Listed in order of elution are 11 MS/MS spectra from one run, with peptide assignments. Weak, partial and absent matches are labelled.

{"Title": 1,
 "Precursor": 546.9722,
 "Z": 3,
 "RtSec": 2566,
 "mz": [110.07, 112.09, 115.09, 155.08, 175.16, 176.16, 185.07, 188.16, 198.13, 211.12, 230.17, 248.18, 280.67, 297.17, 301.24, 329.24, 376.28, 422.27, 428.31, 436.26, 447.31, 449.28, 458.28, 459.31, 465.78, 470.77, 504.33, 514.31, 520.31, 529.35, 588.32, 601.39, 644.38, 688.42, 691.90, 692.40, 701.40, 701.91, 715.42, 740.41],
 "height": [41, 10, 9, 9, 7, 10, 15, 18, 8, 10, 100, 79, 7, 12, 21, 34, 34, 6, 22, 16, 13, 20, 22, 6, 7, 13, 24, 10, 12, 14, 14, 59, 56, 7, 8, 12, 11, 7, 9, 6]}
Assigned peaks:
y1: 376.28
y2: 447.31
y3: 504.33
y4: 601.39
b1: 329.24
b2: 428.31
b3: 529.35
y7-98^2+: 449.28
a1: 301.24
immonium R-17: 112.09
cleaved tag: 230.17
Putative peptide: [TMT6plex]-VVTNARS[Phospho]PGAK[TMT6plex] selected as M+1
How sure: 65%
Other candidates: [TMT6plex]-VVT[Phospho]N[Deamidated]ARSPGAK[TMT6plex] (30%)
Taxon: Homo sapiens

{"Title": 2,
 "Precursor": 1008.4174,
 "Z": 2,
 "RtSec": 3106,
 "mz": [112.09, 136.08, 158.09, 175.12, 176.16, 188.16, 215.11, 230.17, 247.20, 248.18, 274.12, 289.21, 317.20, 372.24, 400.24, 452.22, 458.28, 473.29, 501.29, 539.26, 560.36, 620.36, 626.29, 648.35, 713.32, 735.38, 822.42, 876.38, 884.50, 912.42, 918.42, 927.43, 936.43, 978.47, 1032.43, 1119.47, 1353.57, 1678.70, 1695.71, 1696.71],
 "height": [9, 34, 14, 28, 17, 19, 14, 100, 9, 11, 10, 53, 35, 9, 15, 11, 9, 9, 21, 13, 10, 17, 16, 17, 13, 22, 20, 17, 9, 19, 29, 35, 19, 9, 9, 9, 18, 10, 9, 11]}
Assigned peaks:
y1: 175.12
y4: 452.22
y5: 539.26
y6: 626.29
y7: 713.32
y8: 876.38
b1: 317.20
y1-17: 158.09
y2-17: 215.11
y10-98: 1032.43
y11-98: 1119.47
y13-98: 1353.57
b2-64: 400.24
b3-64: 501.29
b4-64: 648.35
b5-64: 735.38
b6-64: 822.42
a1: 289.21
immonium R-17: 112.09
immonium Y: 136.08
cleaved tag: 230.17
Putative peptide: [TMT6plex]-SM[Oxidation]TFSSSS[Phospho]YSSSGYGR
How sure: 50%
Other candidates: [TMT6plex]-SM[Oxidation]TFSSS[Phospho]SYSSSGYGR (30%); [TMT6plex]-SM[Oxidation]TFSS[Phospho]SSYSSSGYGR (15%)
The site of the modification is ambiguous.
Taxon: Homo sapiens

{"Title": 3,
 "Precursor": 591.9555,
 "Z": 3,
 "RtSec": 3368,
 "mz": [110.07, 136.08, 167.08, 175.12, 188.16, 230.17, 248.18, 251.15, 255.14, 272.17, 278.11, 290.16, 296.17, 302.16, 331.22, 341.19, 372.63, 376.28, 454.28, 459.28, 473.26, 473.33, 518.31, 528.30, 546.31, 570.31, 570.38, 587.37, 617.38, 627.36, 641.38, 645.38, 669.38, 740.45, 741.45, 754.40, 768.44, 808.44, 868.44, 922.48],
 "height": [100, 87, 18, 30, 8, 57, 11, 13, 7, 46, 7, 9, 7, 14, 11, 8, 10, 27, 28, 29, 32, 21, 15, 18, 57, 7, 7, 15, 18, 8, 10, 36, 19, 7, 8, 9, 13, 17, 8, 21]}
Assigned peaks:
y1: 175.12
y2: 272.17
b1: 331.22
b2: 459.28
b3: 546.31
b4: 645.38
b5: 808.44
b6: 922.48
y2-17: 255.14
y3-98: 341.19
y4-98: 454.28
y5-98^2+: 296.17
y6-98: 754.40
y7-98: 868.44
b3-18: 528.30
b4-18: 627.36
a3: 518.31
a4: 617.38
internal-HL: 251.15
internal-YN: 278.11
immonium H: 110.07
immonium Y: 136.08
cleaved tag: 230.17
Putative peptide: [TMT6plex]-TQSVYNYHLS[Phospho]PR
How sure: 99%
Calculated monoisotopic mass: 1772.8450 Da | Taxon: Homo sapiens

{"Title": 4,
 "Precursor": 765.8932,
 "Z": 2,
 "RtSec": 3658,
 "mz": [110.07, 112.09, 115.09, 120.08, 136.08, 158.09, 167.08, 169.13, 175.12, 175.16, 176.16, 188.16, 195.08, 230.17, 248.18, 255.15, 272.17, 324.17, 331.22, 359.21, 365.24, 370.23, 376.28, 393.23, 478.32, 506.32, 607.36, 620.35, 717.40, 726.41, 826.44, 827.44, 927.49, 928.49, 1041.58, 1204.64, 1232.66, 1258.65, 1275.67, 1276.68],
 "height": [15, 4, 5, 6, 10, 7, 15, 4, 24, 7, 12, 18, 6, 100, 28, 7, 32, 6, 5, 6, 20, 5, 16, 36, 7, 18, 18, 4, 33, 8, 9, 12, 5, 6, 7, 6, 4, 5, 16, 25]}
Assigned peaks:
y1: 175.12
y2: 272.17
b1: 393.23
b2: 506.32
b3: 607.36
y1-17: 158.09
y2-17: 255.15
y8-98: 826.44
y9-98: 927.49
a1: 365.24
a2: 478.32
immonium R-17: 112.09
immonium Y: 136.08
cleaved tag: 230.17
Putative peptide: [TMT6plex]-YITPSTSLS[Phospho]PR
How sure: 60%
Other candidates: [TMT6plex]-YITPSTS[Phospho]LSPR (15%); [TMT6plex]-YITPS[Phospho]TSLSPR (15%); [TMT6plex]-YITPST[Phospho]SLSPR (10%)
The site of the modification is ambiguous.
Taxon: Homo sapiens

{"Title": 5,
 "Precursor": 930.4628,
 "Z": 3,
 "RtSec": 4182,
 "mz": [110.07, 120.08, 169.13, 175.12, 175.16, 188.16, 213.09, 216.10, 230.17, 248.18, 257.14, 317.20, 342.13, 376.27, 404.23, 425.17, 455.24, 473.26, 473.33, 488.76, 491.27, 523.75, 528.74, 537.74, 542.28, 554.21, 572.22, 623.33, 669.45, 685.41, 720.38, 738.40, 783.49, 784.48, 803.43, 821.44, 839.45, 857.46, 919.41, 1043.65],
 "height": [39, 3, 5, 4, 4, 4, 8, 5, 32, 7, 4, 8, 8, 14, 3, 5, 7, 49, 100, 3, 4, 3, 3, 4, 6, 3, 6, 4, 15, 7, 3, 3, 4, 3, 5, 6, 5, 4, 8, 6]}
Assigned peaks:
y1: 376.27
y2: 473.33
y4: 669.45
y5: 783.49
b1: 317.20
b2: 404.23
b8^2+: 537.74
b3-98: 473.26
b6-98: 738.40
b7-98: 839.45
b7-18: 919.41
b8-98^2+: 488.76
b8-18^2+: 528.74
internal-PD: 213.09
internal-TN: 216.10
internal-PDE: 342.13
internal-PDETE: 572.22
immonium H: 110.07
immonium F: 120.08
cleaved tag: 230.17
Putative peptide: [TMT6plex]-SSS[Phospho]PPATHFPDETEITNPVPK[TMT6plex]
How sure: 90%
Other candidates: [TMT6plex]-SSSPPAT[Phospho]HFPDETEITNPVPK[TMT6plex] (5%)
The site of the modification is ambiguous.
Calculated monoisotopic mass: 2788.3726 Da | Taxon: Homo sapiens

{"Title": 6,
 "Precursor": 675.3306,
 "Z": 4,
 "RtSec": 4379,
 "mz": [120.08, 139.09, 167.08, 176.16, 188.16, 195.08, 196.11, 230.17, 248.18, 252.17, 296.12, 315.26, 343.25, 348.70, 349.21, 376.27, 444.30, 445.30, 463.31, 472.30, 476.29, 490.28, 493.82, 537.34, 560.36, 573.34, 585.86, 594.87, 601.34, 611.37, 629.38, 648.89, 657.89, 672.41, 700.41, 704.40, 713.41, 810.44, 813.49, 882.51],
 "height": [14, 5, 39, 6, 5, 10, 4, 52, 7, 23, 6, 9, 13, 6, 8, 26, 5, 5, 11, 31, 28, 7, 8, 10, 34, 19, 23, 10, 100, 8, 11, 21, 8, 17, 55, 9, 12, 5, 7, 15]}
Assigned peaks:
y1: 376.27
y2: 463.31
y3: 560.36
b1: 343.25
b2: 472.30
b3: 601.34
b4: 700.41
b5: 813.49
y2-18: 445.30
y4-98: 629.38
y5-98^2+: 493.82
y6-98^2+: 537.34
y7-98^2+: 585.86
b6-98: 882.51
a1: 315.26
a2: 444.30
a3: 573.34
a4: 672.41
cleaved tag: 230.17
Putative peptide: [TMT6plex]-IEEVLS[Phospho]PEGS[Phospho]PSK[TMT6plex]S[Phospho]PSK[TMT6plex]
How sure: 98%
Calculated monoisotopic mass: 2697.2925 Da | Taxon: Homo sapiens

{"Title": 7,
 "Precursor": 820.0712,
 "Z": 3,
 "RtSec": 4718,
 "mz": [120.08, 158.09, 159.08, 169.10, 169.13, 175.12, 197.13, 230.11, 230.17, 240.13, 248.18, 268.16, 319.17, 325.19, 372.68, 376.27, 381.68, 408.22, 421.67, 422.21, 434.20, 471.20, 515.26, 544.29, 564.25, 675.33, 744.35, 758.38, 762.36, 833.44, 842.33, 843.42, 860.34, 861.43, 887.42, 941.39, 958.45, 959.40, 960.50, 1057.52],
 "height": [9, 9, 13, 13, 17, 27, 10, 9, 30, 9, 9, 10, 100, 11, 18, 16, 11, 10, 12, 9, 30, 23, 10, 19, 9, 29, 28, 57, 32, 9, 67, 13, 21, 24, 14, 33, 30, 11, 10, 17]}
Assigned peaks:
y1: 175.12
y3: 319.17
y4: 434.20
y7: 758.38
y8: 887.42
y9: 958.45
y10: 1057.52
b6: 860.34
b7: 959.40
y1-17: 158.09
b4-98: 544.29
b5-98: 675.33
b6-98: 762.36
b6-18: 842.33
b7-98: 861.43
b7-18: 941.39
b8-98: 960.50
internal-TG: 159.08
internal-PV-28: 169.13
internal-PV: 197.13
internal-SAA: 230.11
internal-PVQ: 325.19
cleaved tag: 230.17
Putative peptide: [TMT6plex]-STGS[Phospho]MSVVSAALVAEPVQN[Deamidated]GSR selected as M+1
How sure: 90%
Calculated monoisotopic mass: 2456.1821 Da | Taxon: Homo sapiens

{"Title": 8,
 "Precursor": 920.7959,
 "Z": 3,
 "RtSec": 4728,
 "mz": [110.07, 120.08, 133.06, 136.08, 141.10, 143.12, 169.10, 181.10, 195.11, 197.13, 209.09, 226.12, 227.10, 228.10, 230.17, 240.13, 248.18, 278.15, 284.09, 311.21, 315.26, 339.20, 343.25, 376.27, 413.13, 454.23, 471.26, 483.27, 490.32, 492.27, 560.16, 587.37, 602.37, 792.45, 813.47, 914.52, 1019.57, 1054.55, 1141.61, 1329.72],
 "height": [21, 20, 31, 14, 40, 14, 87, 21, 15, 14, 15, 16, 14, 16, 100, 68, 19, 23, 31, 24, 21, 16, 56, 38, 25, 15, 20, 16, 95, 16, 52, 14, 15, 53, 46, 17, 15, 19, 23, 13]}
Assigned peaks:
y1: 133.06
y5: 471.26
b1: 343.25
b2: 490.32
b3: 587.37
b5: 813.47
b6: 914.52
b11: 1329.72
y5-17: 454.23
b9-18: 1141.61
a1: 315.26
internal-APA: 240.13
internal-PAAV: 339.20
immonium F: 120.08
cleaved tag: 230.17
Putative peptide: [TMT6plex]-IFPPETSASVAAT[Phospho]PPPSTASAPAAVN
How sure: 30%
Other candidates: [TMT6plex]-IFPPETSASVAATPPPSTAS[Phospho]APAAVN (20%); [TMT6plex]-IFPPETSASVAATPPPS[Phospho]TASAPAAVN (15%); [TMT6plex]-IFPPETS[Phospho]ASVAATPPPSTASAPAAVN (15%); anything else (20%)
The site of the modification is ambiguous.

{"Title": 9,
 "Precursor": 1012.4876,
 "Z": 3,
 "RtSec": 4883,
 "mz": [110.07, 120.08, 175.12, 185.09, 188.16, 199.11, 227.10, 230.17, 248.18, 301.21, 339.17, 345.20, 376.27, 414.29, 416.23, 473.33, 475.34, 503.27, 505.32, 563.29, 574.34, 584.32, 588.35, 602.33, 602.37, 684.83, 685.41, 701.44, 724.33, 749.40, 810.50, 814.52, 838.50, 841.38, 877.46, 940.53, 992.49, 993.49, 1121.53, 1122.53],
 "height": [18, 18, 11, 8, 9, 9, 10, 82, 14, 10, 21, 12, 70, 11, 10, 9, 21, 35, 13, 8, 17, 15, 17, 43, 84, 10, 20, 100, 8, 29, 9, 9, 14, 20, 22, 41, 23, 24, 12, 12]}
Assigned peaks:
y1: 376.27
y2: 505.32
y3: 602.37
b1: 345.20
b2: 416.23
b3: 503.27
b4: 602.33
b5: 749.40
b6: 877.46
b7: 992.49
b8: 1121.53
y4-98: 685.41
y7-98: 940.53
b4-18: 584.32
a4: 574.34
internal-PS: 185.09
internal-PE-28: 199.11
internal-PE: 227.10
immonium F: 120.08
cleaved tag: 230.17
b7 iso1: 993.49
b8 iso1: 1122.53
Putative peptide: [TMT6plex]-DASVFQDESNM[Oxidation]SVLDIPSAT[Phospho]PEK[TMT6plex] selected as M+1
How sure: 95%
Calculated monoisotopic mass: 3033.4296 Da | Taxon: Homo sapiens

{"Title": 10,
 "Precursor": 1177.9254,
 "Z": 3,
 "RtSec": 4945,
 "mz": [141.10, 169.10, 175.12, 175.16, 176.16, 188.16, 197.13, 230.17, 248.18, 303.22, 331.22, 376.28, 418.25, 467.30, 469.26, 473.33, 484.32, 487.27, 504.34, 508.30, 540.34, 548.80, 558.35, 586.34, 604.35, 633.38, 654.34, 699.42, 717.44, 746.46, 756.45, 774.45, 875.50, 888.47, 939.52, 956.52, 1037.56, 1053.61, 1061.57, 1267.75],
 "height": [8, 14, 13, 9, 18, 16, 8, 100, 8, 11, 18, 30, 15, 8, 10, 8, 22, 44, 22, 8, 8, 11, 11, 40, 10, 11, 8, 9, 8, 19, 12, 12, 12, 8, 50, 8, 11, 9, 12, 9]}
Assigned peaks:
y1: 376.28
y2: 504.34
y3: 633.38
y4: 746.46
y5: 875.50
y7: 1061.57
b1: 331.22
b2: 418.25
b4: 604.35
b5: 717.44
b6: 774.45
b3-18: 487.27
b4-18: 586.34
b5-18: 699.42
b6-18: 756.45
a1: 303.22
internal-AP-28: 141.10
internal-AP: 169.10
cleaved tag: 230.17
Putative peptide: [TMT6plex]-TSSVLGMS[Phospho]VESAPAVEEEK[TMT6plex]GEELEQK[TMT6plex] selected as M+1
How sure: 70%
Other candidates: [TMT6plex]-TSSVLGMSVES[Phospho]APAVEEEK[TMT6plex]GEELEQK[TMT6plex] selected as M+1 (10%); anything else (20%)
The site of the modification is ambiguous.
Taxon: Homo sapiens

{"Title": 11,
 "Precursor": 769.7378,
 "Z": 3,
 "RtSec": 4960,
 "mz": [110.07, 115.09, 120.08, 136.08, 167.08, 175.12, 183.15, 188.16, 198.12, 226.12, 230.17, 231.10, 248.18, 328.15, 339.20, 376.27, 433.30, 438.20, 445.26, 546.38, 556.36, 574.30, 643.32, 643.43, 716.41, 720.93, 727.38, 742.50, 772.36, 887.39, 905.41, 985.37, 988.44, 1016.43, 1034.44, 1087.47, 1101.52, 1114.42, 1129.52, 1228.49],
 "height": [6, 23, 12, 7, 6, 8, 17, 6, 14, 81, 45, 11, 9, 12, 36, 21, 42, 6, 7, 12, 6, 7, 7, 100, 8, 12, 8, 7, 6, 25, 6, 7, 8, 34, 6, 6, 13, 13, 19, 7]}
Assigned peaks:
y1: 376.27
y2: 433.30
y3: 546.38
y4: 643.43
y5: 742.50
b2: 445.26
b3: 574.30
b6: 985.37
b7: 1114.42
b4-98: 643.32
b5-98: 772.36
b6-98: 887.39
b7-98: 1016.43
b8-98: 1129.52
internal-PQ-28: 198.12
internal-PQ: 226.12
internal-IPQ: 339.20
cleaved tag: 230.17
Putative peptide: [TMT6plex]-TNES[Phospho]EDEIPQLVPIGK[TMT6plex]
How sure: 99%
Calculated monoisotopic mass: 2306.1813 Da | Taxon: Homo sapiens

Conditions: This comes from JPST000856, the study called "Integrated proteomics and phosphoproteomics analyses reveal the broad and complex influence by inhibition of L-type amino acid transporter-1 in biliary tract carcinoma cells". Taxon: Homo sapiens. Sample conditions: strain: KKU-213; material: biliary tract cancer cells; extract: IMAC phosphopeptide enrichment. Proteins were cut into peptides with trypsin. The peptides were measured on Q Exactive.